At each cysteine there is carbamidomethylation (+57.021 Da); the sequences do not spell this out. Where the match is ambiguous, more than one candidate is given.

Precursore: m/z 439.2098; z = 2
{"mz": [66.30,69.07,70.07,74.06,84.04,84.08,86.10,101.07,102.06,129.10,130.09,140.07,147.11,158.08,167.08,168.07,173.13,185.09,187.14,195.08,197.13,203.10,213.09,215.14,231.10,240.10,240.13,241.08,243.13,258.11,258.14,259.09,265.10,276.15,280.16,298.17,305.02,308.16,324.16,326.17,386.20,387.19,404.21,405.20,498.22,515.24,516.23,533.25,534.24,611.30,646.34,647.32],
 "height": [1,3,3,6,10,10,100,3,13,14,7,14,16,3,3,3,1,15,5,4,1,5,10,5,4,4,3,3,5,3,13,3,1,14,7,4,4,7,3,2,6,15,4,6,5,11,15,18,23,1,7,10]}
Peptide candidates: {"ETIEQ[Deamidated]EK": 0.90}
Molecular formula: C36H60N8O17
Theoretical neutral mass: 876.4076 Da
Precursor mass error: -3.0 ppm
Backbone bonds with an ion: 5 of 6
Neutral mass: 876.405 Da
Assigned peaks:
147.11	y1
276.15	y2
405.20	y3
534.24	y4
647.32	y5
324.16	y5++
231.10	b2
129.10	y1-H2O
130.09	y1-NH3
258.14	y2-H2O
387.19	y3-H2O
516.23	y4-H2O
213.09	b2-H2O
326.17	b3-H2O
102.06	a1
203.10	a2
187.14	TI-CO internal
197.13	TI-H2O internal
215.14	TI internal
241.08	EQ[Deamidated]-H2O internal
243.13	IE internal
259.09	EQ[Deamidated] internal
74.06	immonium T
84.04	immonium E-H2O
84.08	immonium K-NH3
86.10	immonium L/I

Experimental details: The study's record names Macaca mulatta and Rattus norvegicus. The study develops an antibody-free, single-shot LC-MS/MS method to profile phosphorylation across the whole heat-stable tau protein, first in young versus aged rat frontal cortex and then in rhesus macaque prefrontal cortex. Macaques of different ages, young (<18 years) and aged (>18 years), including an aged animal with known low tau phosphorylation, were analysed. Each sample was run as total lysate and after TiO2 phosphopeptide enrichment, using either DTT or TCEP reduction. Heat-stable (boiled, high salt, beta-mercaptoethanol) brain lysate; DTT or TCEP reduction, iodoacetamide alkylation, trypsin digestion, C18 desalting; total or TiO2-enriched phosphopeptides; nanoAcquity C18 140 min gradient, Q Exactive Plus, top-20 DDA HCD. The sample: material: dorsolateral prefrontal cortex; time: 19.5 years of age; age group: aged, low tau phosphorylation; extract: heat-stable fraction, total lysate (unenriched). Proteolysis was carried out with trypsin.